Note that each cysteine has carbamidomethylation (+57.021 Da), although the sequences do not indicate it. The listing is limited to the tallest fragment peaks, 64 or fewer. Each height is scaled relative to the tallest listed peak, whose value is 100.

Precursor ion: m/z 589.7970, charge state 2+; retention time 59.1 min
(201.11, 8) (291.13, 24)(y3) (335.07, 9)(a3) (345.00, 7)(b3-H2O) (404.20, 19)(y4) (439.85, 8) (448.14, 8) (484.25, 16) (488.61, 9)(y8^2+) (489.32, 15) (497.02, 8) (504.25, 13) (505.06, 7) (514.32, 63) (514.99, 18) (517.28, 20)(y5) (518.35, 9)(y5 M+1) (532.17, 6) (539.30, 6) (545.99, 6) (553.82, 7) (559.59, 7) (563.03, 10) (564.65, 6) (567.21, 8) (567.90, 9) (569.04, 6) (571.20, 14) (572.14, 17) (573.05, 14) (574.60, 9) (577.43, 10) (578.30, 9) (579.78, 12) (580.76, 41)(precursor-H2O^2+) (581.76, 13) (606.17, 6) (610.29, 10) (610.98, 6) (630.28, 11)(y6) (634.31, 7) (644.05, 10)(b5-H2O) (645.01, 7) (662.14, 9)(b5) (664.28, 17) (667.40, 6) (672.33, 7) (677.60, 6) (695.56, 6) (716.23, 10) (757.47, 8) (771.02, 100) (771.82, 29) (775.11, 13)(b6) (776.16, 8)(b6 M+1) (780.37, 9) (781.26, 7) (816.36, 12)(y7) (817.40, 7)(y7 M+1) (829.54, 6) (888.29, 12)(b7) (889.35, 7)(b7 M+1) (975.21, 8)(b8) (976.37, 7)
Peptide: DSCWLIISGK
Reliability: 99%
Chemical formula: C52H83N13O16S | Monoisotopic mass: 1177.5801 Da | Precursor error: -0.6 ppm | Cleavages seen: 7 of 9 | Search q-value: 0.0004 | Neutral mass: 1177.579 Da

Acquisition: enzyme=trypsin. The peptide ions were fragmented by CID. Expect fragment mass errors of up to 0.5 m/z.